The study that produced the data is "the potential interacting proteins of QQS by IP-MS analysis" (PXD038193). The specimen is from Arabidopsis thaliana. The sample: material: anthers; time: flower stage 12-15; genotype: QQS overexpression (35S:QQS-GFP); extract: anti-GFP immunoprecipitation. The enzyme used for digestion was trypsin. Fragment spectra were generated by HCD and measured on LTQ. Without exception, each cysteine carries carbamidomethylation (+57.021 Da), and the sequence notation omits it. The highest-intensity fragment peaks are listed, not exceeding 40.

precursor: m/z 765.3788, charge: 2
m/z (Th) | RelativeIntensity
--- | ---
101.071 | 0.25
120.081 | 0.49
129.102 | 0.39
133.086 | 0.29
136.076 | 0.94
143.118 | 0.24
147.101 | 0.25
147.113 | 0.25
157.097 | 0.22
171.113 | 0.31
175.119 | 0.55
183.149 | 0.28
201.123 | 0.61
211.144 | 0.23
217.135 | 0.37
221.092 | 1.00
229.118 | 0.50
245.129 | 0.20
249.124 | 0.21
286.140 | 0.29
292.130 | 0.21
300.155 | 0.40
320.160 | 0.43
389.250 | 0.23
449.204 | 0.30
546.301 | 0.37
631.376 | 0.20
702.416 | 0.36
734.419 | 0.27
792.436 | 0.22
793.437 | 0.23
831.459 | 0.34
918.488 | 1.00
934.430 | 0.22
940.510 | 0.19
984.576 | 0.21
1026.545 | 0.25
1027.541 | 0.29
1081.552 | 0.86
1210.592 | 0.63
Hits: {"YGVEYSEAEILTR": 0.99}
PTMs: none; Formula: C68H104N16O24; Precursor mass error: +1.4 ppm; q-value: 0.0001; Residues whose order the peaks leave open: Y1-G2, E9-I10, L11-T12
Fragment annotation: 221.092 b2; 918.488 y8; 136.076 imm. Y; 1081.552 y9; 1210.592 y10; 201.123 int. VE-28; 175.119 y1; 229.118 int. VE; 320.160 b3; 129.102 int. GV-28; 702.416 y6; 831.459 y7; 449.204 b4; 286.140 int. GVE; 389.250 y3; 157.097 int. GV; 631.376 y5